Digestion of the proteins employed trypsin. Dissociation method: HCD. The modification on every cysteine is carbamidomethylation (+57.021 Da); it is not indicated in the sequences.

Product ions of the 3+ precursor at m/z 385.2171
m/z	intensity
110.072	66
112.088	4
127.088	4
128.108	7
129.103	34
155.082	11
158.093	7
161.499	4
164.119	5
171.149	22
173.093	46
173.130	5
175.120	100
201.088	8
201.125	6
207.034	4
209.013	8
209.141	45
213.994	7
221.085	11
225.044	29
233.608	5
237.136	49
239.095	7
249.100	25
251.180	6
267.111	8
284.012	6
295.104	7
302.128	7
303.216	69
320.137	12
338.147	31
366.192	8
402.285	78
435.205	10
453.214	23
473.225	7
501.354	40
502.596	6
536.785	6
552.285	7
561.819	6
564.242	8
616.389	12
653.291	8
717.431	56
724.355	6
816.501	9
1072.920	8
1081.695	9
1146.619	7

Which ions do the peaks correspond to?
110.072 [Imm-H] | 112.088 [Imm-R-NH3] | 158.093 [y1-NH3+] | 173.093 [a2+] | 173.130 [int(VT-CO)] | 175.120 [y1+] | 201.088 [b2+] | 201.125 [int(VT)] | 209.141 [int(HV-CO)] | 237.136 [int(HV)] | 249.100 [int(EH-H2O)] | 251.180 [y4++] | 267.111 [int(EH)] | 303.216 [y2+] | 320.137 [b3-H2O+] | 338.147 [b3+] | 402.285 [y3+] | 453.214 [int(HVTD)] | 501.354 [y4+] | 653.291 [b6+] | 717.431 [y6+] | 816.501 [y7+]

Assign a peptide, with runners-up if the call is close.
AEHVTDVVKR
Confidence: 99%
Runners-up: none close

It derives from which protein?
Tumor protein p73 (TP73, O15350), residues 184 to 193.

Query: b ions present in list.
b2, b3 and b6.

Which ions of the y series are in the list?
y1, y2, y3, y4, y6 and y7.

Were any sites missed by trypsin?
Total missed: 1 (after K9).